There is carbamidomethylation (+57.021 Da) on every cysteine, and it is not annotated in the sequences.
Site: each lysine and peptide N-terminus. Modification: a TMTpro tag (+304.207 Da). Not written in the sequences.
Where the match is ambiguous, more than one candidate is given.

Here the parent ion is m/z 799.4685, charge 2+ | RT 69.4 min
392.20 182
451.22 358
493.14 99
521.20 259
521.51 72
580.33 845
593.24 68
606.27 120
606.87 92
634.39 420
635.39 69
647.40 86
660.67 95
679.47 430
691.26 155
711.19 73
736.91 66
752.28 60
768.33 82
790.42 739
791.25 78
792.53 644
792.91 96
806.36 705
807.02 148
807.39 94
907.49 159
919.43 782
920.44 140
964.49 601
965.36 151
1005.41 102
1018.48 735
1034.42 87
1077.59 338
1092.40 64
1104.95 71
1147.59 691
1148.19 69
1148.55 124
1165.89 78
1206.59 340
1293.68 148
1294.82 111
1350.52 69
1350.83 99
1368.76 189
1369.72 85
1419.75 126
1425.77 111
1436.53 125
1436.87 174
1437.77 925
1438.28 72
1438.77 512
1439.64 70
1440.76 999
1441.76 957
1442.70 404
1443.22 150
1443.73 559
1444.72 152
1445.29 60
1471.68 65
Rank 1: SELGDIVEK
Estimated confidence: very high, 99%
Modifications: only the fixed ones
Error: +0.3 ppm
Explained intensity: 53%
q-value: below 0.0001
Protein match: Phosphate transport ATP-binding protein PstB (KY5_3812, A0A291QAK4)
Location: 119-127
Neutral mass: 1596.922 Da
Residues the ladder does not order: none
Peak assignments:
392.20,b1
451.22,y1
493.14,a2
521.20,b2
580.33,y2
606.27,a3
634.39,b3
635.39,b3 M+1
679.47,y3
691.26,b4
790.42,precursor-H2O++
792.53,y4
806.36,b5
907.49,y5
919.43,b6
920.44,b6 M+1
964.49,y6
965.36,y6 M+1
1018.48,b7
1077.59,y7
1147.59,b8
1206.59,y8

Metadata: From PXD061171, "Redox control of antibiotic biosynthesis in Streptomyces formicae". Origin (species): Streptomyces formicae. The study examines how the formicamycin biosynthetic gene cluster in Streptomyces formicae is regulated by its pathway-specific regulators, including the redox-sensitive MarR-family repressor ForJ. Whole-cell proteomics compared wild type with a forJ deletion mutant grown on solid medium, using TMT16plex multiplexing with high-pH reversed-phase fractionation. Recorded for this sample: material: whole-cell biomass; medium: SFM agar; time: 5 days growth. Digestion was done with trypsin. Fragment spectra were generated by CID and measured on Orbitrap Eclipse. The fragment scans are low resolution (about ±0.5 m/z).